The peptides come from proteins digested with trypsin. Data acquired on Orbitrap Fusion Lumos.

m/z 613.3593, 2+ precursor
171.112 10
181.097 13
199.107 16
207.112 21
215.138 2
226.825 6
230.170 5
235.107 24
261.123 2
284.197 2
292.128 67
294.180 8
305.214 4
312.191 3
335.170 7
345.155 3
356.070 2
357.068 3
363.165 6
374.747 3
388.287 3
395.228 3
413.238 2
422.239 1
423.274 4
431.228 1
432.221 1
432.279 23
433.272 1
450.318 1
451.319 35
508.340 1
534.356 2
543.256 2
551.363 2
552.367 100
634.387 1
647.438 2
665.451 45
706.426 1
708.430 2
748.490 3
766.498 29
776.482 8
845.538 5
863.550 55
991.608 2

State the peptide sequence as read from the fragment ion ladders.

Precursor neutral mass is 1224.704 Da (m/z 613.3593, charge state 2+).

y ladder, starting at 19.018 for water plus a proton, read from the C-terminus:
y1 451.319: +432.301 = K(+304.21)
y2 552.367: +101.048 = T
y3 665.451: +113.084 = L/I
y4 766.498: +101.047 = T
y5 863.550: +97.052 = P
y? 991.608: +128.058 = tentatively Q, or A + G, order unknown
Last y -> MH+ (whole peptide): 234.10 = tentatively A + Y, or F + S, or H + P, order unknown

b ladder, read from the N-terminal end, beginning with a proton (1.007):
b2 235.107: +234.100 = tentatively A + Y, or F + S, or H + P, order unknown
b3 292.128: +57.021 = G
b4 363.165: +71.037 = A

Together the steps give (234.100 Da)GAPTLTK(+304.21), with each open stretch written as its mass. L = Leu or Ile.

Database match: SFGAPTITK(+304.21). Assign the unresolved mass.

The gap of 234.100 is SF, calculated 234.100.
Total: 1224.704 Da calculated, 1224.704 Da from the precursor.

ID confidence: 0.99
Assignments:
* 171.112 = internal-PT-CO
* 181.097 = internal-PT-H2O
* 199.107 = internal-PT
* 207.112 = a2
* 215.138 = internal-TI
* 235.107 = b2
* 292.128 = b3
* 294.180 = internal-PTI-H2O
* 305.214 = cleaved tag
* 312.191 = internal-PTI
* 335.170 = a4
* 345.155 = b4-H2O
* 363.165 = b4
* 374.747 = y4-H2O++
* 413.238 = internal-PTIT
* 423.274 = y5-H2O++
* 432.279 = y5++
* 451.319 = y1
* 534.356 = y2-H2O
* 543.256 = b6-H2O
* 552.367 = y2
* 647.438 = y3-H2O
* 665.451 = y3
* 748.490 = y4-H2O
* 766.498 = y4
* 845.538 = y5-H2O
* 863.550 = y5
* 991.608 = y7